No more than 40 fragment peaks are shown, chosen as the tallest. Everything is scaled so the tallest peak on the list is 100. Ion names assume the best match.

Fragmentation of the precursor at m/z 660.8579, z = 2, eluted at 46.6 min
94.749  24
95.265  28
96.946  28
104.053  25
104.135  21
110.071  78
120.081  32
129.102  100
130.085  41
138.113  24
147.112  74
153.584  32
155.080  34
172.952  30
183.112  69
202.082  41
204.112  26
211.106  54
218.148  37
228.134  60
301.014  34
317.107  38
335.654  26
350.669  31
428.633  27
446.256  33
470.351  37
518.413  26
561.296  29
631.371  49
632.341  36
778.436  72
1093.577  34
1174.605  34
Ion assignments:
120.081	Imm-F
129.102	y(1)-H2O
130.085	y(1)-NH3
147.112	y(1)
211.106	b(2)-NH3
218.148	y(2)
228.134	b(2)
317.107	int NSD
446.256	y(4)
631.371	y(6)
778.436	y(7)
1093.577	y(10)
1174.605	b(11)
Interpretation: LNSDLFGKDLAK (near certain)
Chemical formula: C59H97N15O19 | Precursor mass error: -5.5 ppm | Intensity explained: 48% | Cleavages seen: 6 of 11 | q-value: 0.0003 | Taxon: Nitrospira moscoviensis | Residues whose order the peaks leave open: L1-N2, S3-L5, G7-K8, D9-L10

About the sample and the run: The sample originates from Nitrospira moscoviensis. Sample details: run type: fraction series; strain: M-1; genome: NZ_CP011801.1; material: cells; medium: NOB mineral salts medium with nitrite; setting: membrane bioreactor, steady state; extract: soluble protein fraction, high pH reversed-phase fractionated; fraction: high pH fraction 5. Digestion protease: trypsin. Mass spectrometer: Q Exactive.